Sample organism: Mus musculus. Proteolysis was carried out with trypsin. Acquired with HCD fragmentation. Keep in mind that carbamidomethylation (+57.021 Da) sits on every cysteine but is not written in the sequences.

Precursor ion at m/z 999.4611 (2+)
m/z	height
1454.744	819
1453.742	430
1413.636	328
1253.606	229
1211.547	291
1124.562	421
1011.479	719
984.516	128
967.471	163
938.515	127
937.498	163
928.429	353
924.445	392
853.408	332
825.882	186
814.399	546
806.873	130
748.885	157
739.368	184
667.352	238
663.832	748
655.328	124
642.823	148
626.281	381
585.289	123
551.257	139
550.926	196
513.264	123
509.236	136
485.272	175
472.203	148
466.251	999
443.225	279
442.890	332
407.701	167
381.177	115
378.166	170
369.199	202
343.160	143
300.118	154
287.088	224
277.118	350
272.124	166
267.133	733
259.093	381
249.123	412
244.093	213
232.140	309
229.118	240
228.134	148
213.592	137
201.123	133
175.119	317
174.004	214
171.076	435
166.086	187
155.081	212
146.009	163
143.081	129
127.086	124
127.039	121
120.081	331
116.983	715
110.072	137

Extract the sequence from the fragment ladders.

With a charge of 2+, the precursor at m/z 999.4611 amounts to 1996.908 Da as a neutral molecule.

y ladder (C-terminus first), start = water + proton (19.018):
y1 175.119: +156.101 = R
y2 232.140: +57.021 = G
y3 369.199: +137.059 = H
y4 466.251: +97.052 = P
y5 626.281: +160.030 = C(+57.02)
y6 739.368: +113.087 = L/I
y7 853.408: +114.040 = N
y8 924.445: +71.037 = A
y9 1011.479: +87.034 = S
y10 1124.562: +113.083 = L/I
y11 1253.606: +129.044 = E
y12 1413.636: +160.030 = C(+57.02)
Interval from the last y ion to the full peptide (MH+): 584.28 = a stretch that the mass alone does not identify

b series read N-terminus first; origin at a proton (1.007):
b2 229.118: +228.111 = a mass that would fit D + L/I, or E + V, or M + P
b 585.289: +356.171 = a stretch that the mass alone does not identify

From these steps alone: <gap 228.111><gap 356.171>CELSANLCPHGR. Read L as L or I.

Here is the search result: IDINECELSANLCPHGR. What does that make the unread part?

ID weighs 228.111, for the gap of 228.111.
INE weighs 356.170, for the gap of 356.171.
Calculated mass 1996.909 Da; observed 1996.908 Da.

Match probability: 0.99
Fragment ions:
imm H: 110.07
y1: 175.12
a2: 201.12
b2: 229.12
y2: 232.14
internal-DIN: 343.16
y3: 369.20
y4: 466.25
internal-DINE: 472.20
b5: 585.29
y5: 626.28
y6: 739.37
y7: 853.41
y8: 924.45
y9: 1011.48
y10: 1124.56
y11: 1253.61
y12: 1413.64